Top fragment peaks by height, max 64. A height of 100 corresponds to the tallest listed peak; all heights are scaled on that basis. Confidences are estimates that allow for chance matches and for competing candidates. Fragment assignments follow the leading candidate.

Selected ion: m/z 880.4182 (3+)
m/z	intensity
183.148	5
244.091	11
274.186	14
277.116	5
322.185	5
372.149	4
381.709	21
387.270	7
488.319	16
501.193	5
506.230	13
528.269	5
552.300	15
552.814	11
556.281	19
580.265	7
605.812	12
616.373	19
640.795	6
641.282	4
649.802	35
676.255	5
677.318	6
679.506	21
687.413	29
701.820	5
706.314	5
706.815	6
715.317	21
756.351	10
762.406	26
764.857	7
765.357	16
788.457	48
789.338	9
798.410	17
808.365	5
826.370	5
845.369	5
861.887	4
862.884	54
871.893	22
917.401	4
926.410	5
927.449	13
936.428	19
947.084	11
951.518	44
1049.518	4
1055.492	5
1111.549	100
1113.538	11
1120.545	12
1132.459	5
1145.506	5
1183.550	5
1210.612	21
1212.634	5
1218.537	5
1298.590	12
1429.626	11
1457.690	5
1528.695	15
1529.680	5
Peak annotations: 274.19: y2 | 387.27: y3 | 488.32: y4 | 616.37: y5 | 687.41: y6 | 788.46: y7 | 951.52: y8 | 1111.55: y9 | 556.28: y9^2 | 1210.61: y10 | 605.81: y10^2 | 798.41: b7 | 927.45: b8 | 1055.49: b9 | 528.27: b9^2 | 1298.59: b11 | 649.80: b11^2 | 1429.63: b12 | 715.32: b12^2 | 1528.70: b13 | 764.86: b13^2 | 926.41: b15^2 | 1183.55: b20^2 | 640.80: b11-18^2 | 641.28: b11-17^2 | 706.31: b12-18^2 | 706.82: b12-17^2 | 756.35: b13-17^2 | 917.40: b15-18^2 | 244.09: int. QD | 372.15: int. QQD | 501.19: int. EQQD
Best match: VHTVM(ox)TLEQQDMVC(cam)YTAQTLVR
Certainty: 0.99
Calculated monoisotopic mass: 2638.2553 Da
Mass error: -8.5 ppm
Explained intensity: 60%
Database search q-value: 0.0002
From protein: Interleukin enhancer-binding factor 2 (ILF2, Q12905)
Location: 298-319
Species: Homo sapiens
Neutral mass: 2638.233 Da

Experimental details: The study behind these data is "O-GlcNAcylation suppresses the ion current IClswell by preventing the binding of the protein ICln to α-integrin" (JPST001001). organism=Homo sapiens. Digestion: trypsin. The mass spectrometer used for acquisition was Q Exactive.